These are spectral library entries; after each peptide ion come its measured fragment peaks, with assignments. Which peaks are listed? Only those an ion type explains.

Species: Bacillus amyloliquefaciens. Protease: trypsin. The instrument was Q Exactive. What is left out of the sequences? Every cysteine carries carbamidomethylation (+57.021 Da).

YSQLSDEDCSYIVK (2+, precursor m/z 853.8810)
- [101.071,85] (imm Q)
- [129.102,20] (y1-18)
- [130.086,13] (y1-17)
- [136.076,70] (imm Y)
- [147.113,35] (y1)
- [201.123,14] (internal LS)
- [214.156,20] (internal QL-28)
- [216.097,33] (internal SQ)
- [223.107,14] (a2)
- [242.150,16] (internal QL)
- [246.182,10] (y2)
- [251.103,11] (b2)
- [359.264,15] (y3)
- [361.149,36] (b3-18)
- [379.160,14] (b3)
- [719.835,12] (y12-18(2+))
- [884.403,13] (y7)
- [1013.462,15] (y8)
- [1128.478,37] (y9)
- [1215.524,100] (y10)
- [1328.585,15] (y11)
Match confidence: secure, 99%

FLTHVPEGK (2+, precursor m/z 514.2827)
- [110.072,42] (imm H)
- [120.081,100] (imm F)
- [129.103,35] (y1-18)
- [130.086,15] (y1-17)
- [147.113,20] (y1)
- [204.135,42] (y2)
- [209.141,4] (internal HV-28)
- [221.103,4] (internal TH-18)
- [233.165,44] (a2)
- [237.135,6] (internal HV)
- [239.114,28] (internal TH)
- [261.159,19] (b2)
- [284.125,4] (internal PEG)
- [333.177,5] (y3)
- [338.183,21] (internal THV)
- [352.198,4] (internal LTH)
- [384.206,4] (y7(2+))
- [412.221,4] (y4-18)
- [430.231,80] (y4)
- [499.268,5] (b4)
- [529.297,26] (y5)
- [570.343,6] (a5)
- [598.333,8] (b5)
- [767.401,16] (y7)
Match confidence: secure, 99%

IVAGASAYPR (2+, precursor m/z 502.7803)
- [129.066,8] (internal AG)
- [136.075,9] (imm Y)
- [175.120,7] (y1)
- [185.165,53] (a2)
- [213.159,6] (b2)
- [255.144,7] (y2-17)
- [593.306,15] (y5)
- [721.359,26] (y7)
- [792.394,100] (y8)
- [891.454,9] (y9)
Match confidence: secure, 99%